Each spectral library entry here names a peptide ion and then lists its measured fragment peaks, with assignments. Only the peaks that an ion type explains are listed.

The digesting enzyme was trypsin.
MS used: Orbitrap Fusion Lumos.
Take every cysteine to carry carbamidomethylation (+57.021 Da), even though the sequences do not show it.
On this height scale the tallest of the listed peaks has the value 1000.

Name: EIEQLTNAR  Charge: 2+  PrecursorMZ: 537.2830
175.119:86 = y1
215.139:600 = a2
225.124:144 = b2-H2O
240.098:149 = internal-EQ-H2O
243.134:112 = b2
246.156:76 = y2
258.109:102 = internal-EQ
342.694:53 = y6-H2O++
343.177:44 = y3-NH3
353.183:31 = internal-IEQ-H2O
354.167:103 = b3-H2O
360.200:169 = y3
371.193:60 = internal-IEQ
372.179:19 = b3
444.220:43 = y4-NH3
461.248:658 = y4
482.226:27 = b4-H2O
556.320:29 = y5-H2O
557.307:46 = y5-NH3
574.332:625 = y5
684.380:37 = y6-H2O
685.365:193 = y6-NH3
702.392:546 = y6
813.422:106 = y7-H2O
814.411:165 = y7-NH3
831.435:1000 = y7
Certainty: very strong, 99%

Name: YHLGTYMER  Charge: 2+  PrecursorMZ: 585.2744
136.076:45 = imm Y
175.119:80 = y1
223.155:74 = internal-HL-CO
251.150:70 = internal-HL
273.135:132 = a2
287.136:16 = y2-NH3
301.130:480 = b2
396.204:15 = b3-H2O
414.214:109 = b3
418.176:27 = y3-NH3
435.207:13 = y3
598.266:35 = y4
699.312:46 = y5
738.322:22 = y6-H2O
739.315:19 = y6-NH3
756.333:603 = y6
851.408:27 = y7-H2O
852.397:38 = y7-NH3
869.418:1000 = y7
988.467:35 = y8-H2O
1006.475:280 = y8
Certainty: very strong, 99%

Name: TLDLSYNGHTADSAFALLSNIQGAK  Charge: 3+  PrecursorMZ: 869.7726
187.144:698 = a2
200.139:120 = y2-H2O
201.124:171 = y2-NH3
202.083:63 = internal-SN
215.139:280 = b2
218.149:110 = y2
228.134:101 = internal-NI
229.118:59 = internal-LD
257.125:85 = internal-QGA
275.171:237 = y3
315.168:94 = internal-LSN
330.166:510 = b3
386.203:315 = y4-NH3
403.230:230 = y4
516.317:147 = y5
630.359:152 = y6
688.314:88 = b13++
717.385:1000 = y7
830.469:736 = y8
943.548:242 = y9
1001.455:104 = b9
1014.599:151 = y10
1288.562:117 = b12
1357.608:138 = b13-H2O
1428.628:199 = b14-H2O
1446.626:328 = b14
Certainty: very strong, 99%

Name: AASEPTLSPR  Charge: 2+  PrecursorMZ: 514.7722
102.055:37 = imm E
143.082:86 = b2
158.092:53 = y1-NH3
175.119:440 = y1
212.103:39 = b3-H2O
230.114:53 = b3
298.177:103 = internal-LSP
359.204:61 = y3
472.285:48 = y4
573.336:87 = y5
652.377:34 = y6-H2O
653.367:34 = y6-NH3
670.390:1000 = y6
886.461:168 = y8
Certainty: very strong, 99%

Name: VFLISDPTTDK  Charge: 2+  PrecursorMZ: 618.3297
120.081:269 = imm F
129.102:205 = y1-H2O
147.113:61 = y1
219.150:472 = a2
247.144:542 = b2
360.229:106 = b3
363.189:76 = y3
415.184:82 = internal-DPTT
464.234:37 = y4
543.276:83 = y5-H2O
561.289:1000 = y5
676.319:76 = y6
763.345:460 = y7
876.431:468 = y8
989.515:485 = y9
1136.585:59 = y10
Certainty: very strong, 99%

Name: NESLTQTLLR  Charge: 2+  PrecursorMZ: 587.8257
175.119:118 = y1
199.181:46 = internal-LL-CO
215.139:23 = internal-LT
216.098:199 = a2
226.083:99 = b2-H2O
227.067:40 = b2-NH3
227.176:21 = internal-LL
244.093:193 = b2
288.203:41 = y2
313.115:125 = b3-H2O
331.126:48 = b3
401.288:42 = y3
457.276:23 = y8-H2O++
502.336:124 = y4
613.369:29 = y5-NH3
630.394:182 = y5
713.432:17 = y6-H2O
731.440:541 = y6
826.514:20 = y7-H2O
844.525:301 = y7
913.546:44 = y8-H2O
914.537:32 = y8-NH3
931.557:1000 = y8
1042.583:17 = y9-H2O
1060.590:51 = y9
Certainty: very strong, 99%